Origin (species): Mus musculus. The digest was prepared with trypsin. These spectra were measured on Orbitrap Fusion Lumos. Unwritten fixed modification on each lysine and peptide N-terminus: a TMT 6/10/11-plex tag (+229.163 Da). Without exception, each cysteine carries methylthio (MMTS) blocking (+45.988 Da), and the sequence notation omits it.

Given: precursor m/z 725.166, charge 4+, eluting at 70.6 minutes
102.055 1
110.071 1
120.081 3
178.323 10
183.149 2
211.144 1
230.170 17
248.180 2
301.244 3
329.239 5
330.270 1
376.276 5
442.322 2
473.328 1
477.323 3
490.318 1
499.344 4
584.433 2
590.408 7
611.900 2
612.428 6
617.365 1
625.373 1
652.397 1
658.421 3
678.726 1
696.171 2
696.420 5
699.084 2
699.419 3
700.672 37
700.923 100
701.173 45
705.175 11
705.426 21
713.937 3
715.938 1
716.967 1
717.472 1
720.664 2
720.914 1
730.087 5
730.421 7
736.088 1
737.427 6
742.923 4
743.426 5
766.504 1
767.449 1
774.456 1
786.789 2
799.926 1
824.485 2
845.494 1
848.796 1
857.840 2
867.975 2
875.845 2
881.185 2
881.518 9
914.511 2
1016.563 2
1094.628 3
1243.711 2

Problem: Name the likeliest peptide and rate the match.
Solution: VIGLPGPCKDIKAS(ph)DITK, 99%

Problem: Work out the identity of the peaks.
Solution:
- 376.28: y1 +K
- 477.32: y2 +T
- 590.41: y3 +I
- 329.24: b1 +V
- 442.32: b2 +I
- 499.34: b3 +G
- 612.43: b4 +L
- 766.50: b6 +PG
- 742.92: b10++
- 652.40: b12+++ +IK
- 774.46: y5-H3PO4
- 845.49: y6-H3PO4
- 658.42: y8-H3PO4++
- 715.94: y9-H3PO4++
- 1094.63: y14-H3PO4++
- 301.24: a1
- 584.43: a4
- 700.67: precursor-H3PO4++++
- 720.66: precursor-H2O++++
- 720.91: precursor-NH3++++
- 230.17: intact tag
- 700.92: precursor-H3PO4++++ 13C
- 701.17: precursor-H3PO4++++ 13C2
- 743.43: b10++ 13C

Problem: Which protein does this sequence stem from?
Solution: Titin (Ttn, A2ASS6), residues 16265 to 16282.

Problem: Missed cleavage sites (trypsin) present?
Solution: 2 skipped, after K9 and K12.

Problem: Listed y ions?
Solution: y1, y2 and y3.

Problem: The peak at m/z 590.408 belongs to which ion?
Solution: The peak at m/z 590.408 is the ion y3, which here means the last 3 residues (ITK), charge 1+.